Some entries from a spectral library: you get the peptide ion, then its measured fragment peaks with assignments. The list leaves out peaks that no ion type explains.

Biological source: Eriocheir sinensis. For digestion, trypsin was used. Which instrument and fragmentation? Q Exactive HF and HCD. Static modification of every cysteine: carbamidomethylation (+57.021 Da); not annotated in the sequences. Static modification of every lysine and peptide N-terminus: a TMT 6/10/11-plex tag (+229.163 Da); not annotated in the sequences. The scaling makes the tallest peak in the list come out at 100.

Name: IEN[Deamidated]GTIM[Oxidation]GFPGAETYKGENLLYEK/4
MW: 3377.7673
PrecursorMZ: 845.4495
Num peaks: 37
120.080 45 immonium F
155.080 5 int(PG)
177.067 6 int(M[Oxidation]G-CO)
205.062 21 int(M[Oxidation]G)
226.118 5 int(PGA)
230.170 21 tag ion
343.254 4 b1+
352.132 4 int(M[Oxidation]GF)
355.161 7 int(PGAE)
376.275 21 y1+
472.296 5 b2+
505.318 17 y2+
587.324 15 b3+
644.343 5 b4+
668.381 30 y3+
724.065 11 y15+++
727.382 11 b5-H2O+
745.392 31 b5+
781.464 12 y4+
830.485 5 a6+
840.467 12 b6-H2O+
857.992 6 y10++
858.477 37 b6+
908.518 9 y11++
973.036 7 y12++
998.534 5 b8-CH4SO+
1005.511 5 b7+
1037.066 11 y14++
1062.533 21 b8+
1076.584 4 y15-H2O++
1077.083 6 y15-NH3++
1085.593 100 y15++
1145.602 5 b9-CH4SO+
1181.604 4 a9+
1187.636 4 y17++
1194.656 6 y8+
1209.601 13 b9+
Confidence in the match: 0.99